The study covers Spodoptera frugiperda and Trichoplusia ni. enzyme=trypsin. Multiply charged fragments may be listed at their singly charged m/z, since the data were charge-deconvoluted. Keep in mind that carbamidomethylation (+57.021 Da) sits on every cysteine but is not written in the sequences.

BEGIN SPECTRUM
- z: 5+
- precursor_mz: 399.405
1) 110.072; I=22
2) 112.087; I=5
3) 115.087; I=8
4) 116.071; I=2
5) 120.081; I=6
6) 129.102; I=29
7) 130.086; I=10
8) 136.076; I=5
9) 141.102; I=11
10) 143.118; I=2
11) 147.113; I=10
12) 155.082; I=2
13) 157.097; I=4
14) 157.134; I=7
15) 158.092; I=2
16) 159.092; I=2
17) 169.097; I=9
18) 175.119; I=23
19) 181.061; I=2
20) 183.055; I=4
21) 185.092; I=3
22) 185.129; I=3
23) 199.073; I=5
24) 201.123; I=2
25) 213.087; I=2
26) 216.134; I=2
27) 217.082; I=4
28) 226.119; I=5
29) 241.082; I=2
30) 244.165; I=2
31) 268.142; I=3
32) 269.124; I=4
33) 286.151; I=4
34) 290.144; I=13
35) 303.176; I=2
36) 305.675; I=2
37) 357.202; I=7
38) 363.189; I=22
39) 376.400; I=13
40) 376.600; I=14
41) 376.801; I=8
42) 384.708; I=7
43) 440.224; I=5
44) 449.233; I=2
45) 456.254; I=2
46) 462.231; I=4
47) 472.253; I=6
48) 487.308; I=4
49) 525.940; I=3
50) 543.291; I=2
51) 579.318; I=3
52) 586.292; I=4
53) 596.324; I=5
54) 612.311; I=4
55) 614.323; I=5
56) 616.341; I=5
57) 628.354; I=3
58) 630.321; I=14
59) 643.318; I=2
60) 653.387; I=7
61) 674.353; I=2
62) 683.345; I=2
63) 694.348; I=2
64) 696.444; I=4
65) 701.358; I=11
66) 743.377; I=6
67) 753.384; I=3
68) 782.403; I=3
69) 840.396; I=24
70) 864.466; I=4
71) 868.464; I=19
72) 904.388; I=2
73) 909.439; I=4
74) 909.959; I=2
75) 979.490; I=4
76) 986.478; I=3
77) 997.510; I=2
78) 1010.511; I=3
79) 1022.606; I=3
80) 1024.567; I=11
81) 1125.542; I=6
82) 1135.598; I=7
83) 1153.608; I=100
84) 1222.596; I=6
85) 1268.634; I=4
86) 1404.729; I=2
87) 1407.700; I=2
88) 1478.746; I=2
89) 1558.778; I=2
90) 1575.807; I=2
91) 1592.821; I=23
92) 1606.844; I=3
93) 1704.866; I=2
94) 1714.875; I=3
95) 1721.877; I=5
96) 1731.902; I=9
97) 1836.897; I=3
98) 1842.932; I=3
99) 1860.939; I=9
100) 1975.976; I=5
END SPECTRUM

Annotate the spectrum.
| m/z | ion |
|---|---|
| 175.119 | y1 |
| 290.144 | y2 |
| 674.353 | y5 |
| 868.464 | y7 |
| 1024.567 | y8 |
| 1153.608 | y9 |
| 1268.634 | y10 |
| 1592.821 | y13 |
| 376.400 | y15^5 |
| 363.189 | b6^2 |
| 840.396 | b7 |
| 1125.542 | b9 |
| 1222.596 | b10 |
| 158.092 | y1-NH3 |
| 1135.598 | y9-H2O |
| 1407.700 | y11-NH3 |
| 1478.746 | y12-NH3 |
| 1575.807 | y13-NH3 |
| 1731.902 | y14-NH3 |
| 1860.939 | y15-NH3 |
| 217.082 | a2 |
| 141.102 | int PA-CO |
| 169.097 | int PA |
| 268.142 | int ER-H2O |
| 286.151 | int ER |
| 440.224 | int PARD |
| 694.348 | int PPLRDD |
| 112.087 | immonium R-NH3 |
| 376.600 | y15^5 13C |
| 376.801 | y15^5 13C2 |

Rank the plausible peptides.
{"DERPARDERPPLRDDR": 0.99}